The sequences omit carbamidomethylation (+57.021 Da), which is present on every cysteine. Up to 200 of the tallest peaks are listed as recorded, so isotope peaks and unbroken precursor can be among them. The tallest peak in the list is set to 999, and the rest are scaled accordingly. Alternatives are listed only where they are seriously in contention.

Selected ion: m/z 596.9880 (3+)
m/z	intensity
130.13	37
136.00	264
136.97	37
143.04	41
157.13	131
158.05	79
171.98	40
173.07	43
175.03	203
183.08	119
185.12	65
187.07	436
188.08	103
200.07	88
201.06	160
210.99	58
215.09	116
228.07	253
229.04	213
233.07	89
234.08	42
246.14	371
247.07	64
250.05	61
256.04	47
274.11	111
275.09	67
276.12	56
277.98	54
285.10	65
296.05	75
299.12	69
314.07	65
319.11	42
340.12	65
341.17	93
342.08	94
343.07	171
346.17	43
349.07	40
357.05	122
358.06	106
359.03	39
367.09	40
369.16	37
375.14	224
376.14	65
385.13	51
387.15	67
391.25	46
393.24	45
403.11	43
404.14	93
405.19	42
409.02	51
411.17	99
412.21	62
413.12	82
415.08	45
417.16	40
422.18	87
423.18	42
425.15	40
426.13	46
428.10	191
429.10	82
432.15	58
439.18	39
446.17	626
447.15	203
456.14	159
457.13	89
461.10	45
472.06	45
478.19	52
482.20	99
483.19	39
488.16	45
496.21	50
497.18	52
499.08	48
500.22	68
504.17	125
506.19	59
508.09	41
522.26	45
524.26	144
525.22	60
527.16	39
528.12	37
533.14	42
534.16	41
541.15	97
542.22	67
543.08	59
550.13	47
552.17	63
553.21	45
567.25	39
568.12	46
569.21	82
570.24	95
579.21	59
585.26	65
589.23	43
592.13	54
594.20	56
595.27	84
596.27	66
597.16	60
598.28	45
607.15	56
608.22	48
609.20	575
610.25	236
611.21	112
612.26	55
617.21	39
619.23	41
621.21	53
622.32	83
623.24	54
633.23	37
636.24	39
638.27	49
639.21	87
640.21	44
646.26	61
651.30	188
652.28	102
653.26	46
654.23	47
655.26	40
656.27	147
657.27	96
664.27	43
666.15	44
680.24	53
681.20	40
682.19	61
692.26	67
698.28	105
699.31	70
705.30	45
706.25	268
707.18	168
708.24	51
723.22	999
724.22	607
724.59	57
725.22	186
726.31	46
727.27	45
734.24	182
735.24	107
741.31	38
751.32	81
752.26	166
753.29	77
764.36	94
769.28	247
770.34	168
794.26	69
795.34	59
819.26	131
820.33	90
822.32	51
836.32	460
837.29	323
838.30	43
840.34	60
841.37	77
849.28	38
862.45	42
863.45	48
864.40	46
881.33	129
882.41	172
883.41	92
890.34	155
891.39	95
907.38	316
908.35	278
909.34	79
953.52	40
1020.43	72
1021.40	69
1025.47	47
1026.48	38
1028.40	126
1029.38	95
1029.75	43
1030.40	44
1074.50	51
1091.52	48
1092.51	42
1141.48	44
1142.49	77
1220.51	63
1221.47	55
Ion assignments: 175.03 [y1 +R], 246.14 [y2 +A], 375.14 [y3 +E], 446.17 [y4 +A], 609.20 [y5 +Y], 723.22 [y6 +N], 836.32 [y7 +L], 907.38 [y8 +A], 1020.43 [y9 +L], 1091.52 [y10 +A], 1220.51 [y11 +E], 342.08 [b3 +LDI], 456.14 [b4 +N], 569.21 [b5 +L], 698.28 [b6 +E], 769.28 [b7 +A], 882.41 [b8 +L], 953.52 [b9 +A], 228.07 [y2-H2O], 706.25 [y6-NH3], 890.34 [y8-NH3], 751.32 [b7-H2O], 752.26 [b7-NH3], 201.06 [a2], 136.00 [Imm-Y], 376.14 [y3 M+1], 447.15 [y4 M+1], 610.25 [y5 M+1], 724.22 [y6 M+1], 753.29 [b7-NH3 M+1], 883.41 [b8 M+1], 891.39 [y8-NH3 M+1], 1221.47 [y11 M+1]
Top hit: LDINLEALALNYAEAR (firm, 99%)
Modifications: none
Molecular formula: C79H129N21O26
Calculated mass: 1787.9418 Da
Cleavages seen: 13 of 15
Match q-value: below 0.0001
Protein's organism: Trichodesmium erythraeum

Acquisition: The biological source of the sample is Trichodesmium erythraeum IMS101. Sample conditions: strain: IMS101. The proteins were cleaved with trypsin. The mass spectrometer was Orbitrap Fusion. Fragment tolerance: 0.5 m/z.